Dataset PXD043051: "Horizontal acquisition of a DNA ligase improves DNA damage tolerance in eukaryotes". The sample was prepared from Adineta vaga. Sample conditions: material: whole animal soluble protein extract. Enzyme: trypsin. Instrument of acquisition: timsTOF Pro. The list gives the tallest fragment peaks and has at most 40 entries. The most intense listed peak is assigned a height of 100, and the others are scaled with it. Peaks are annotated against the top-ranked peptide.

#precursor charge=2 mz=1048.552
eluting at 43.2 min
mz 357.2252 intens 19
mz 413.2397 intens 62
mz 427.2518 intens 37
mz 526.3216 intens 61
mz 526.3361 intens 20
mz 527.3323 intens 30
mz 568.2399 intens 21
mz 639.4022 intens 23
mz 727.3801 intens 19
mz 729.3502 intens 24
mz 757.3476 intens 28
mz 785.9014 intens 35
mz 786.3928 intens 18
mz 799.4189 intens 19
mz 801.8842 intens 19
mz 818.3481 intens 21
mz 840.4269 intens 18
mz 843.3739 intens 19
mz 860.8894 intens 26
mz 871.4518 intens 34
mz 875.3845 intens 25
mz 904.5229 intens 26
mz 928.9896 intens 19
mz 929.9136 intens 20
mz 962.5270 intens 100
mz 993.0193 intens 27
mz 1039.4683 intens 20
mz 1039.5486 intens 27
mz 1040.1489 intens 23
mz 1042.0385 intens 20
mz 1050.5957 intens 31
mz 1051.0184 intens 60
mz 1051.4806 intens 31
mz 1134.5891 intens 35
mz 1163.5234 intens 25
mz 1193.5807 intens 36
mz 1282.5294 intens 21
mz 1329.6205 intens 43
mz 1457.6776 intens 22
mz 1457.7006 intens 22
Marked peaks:
* 962.5270 = y8
* 1329.6205 = y11
* 1457.7006 = y12
* 729.3502 = y12++
* 785.9014 = y13++
* 427.2518 = b4
* 526.3216 = b5
* 639.4022 = b6
* 904.5229 = b8
* 1134.5891 = b10
* 1039.5486 = prec-H2O++
* 413.2397 = EIAV internal
Candidate sequences:
1. IEIAVLQHDDKTNETTIR	90%
Modifications: none
Calculated mass: 2095.0909 Da
Intensity explained: 42%
Backbone bonds with an ion: 6 of 17
Precursor neutral mass: 2095.089 Da
Order taken from the database: I1-A4, K11-R18